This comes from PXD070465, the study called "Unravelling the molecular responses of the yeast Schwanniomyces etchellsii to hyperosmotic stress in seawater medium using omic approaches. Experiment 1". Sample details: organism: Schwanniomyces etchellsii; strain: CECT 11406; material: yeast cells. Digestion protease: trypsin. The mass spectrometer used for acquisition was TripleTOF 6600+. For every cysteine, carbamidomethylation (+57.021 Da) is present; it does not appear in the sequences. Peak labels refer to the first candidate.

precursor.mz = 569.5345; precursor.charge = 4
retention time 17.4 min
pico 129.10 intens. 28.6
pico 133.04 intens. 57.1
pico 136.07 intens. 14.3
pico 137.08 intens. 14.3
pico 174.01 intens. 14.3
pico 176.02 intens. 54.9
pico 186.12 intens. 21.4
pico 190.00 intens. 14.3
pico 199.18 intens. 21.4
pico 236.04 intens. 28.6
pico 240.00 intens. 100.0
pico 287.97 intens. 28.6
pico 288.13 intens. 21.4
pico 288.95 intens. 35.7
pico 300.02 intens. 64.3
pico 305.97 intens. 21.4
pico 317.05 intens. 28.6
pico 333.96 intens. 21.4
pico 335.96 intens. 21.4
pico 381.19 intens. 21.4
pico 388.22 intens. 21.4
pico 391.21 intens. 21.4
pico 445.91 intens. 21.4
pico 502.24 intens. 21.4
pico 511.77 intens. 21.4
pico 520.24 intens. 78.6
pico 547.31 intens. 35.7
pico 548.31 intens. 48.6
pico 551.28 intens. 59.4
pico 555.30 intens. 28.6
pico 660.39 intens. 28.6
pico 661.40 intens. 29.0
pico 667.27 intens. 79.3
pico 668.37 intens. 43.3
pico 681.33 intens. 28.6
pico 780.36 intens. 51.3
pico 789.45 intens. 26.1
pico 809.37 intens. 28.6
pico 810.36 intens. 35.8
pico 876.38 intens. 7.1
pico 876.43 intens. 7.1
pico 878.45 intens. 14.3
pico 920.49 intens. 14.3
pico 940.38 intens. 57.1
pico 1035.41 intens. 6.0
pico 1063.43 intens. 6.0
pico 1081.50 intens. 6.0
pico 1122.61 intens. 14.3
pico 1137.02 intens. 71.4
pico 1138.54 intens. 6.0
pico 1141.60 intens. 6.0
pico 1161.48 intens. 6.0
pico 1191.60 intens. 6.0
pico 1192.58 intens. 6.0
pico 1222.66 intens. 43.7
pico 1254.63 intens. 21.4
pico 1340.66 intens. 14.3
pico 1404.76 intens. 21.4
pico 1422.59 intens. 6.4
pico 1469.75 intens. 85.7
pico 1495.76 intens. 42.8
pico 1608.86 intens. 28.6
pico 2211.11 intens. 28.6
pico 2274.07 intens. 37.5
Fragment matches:
445.91	b12^3+
520.24	y4
555.30	b10^2+
667.27	y5
668.37	b12^2+
780.36	y6
878.45	b15^2+
940.38	y7
1222.66	b11
1495.76	b13
1608.86	b14
Best match: NVKGPVRENDILCLM(ox)ESER
Estimated probability: 90%
Mass error: -0.3 ppm
Cleavages seen: 6 of 18
Order taken from the database: N1-D10, E16-R19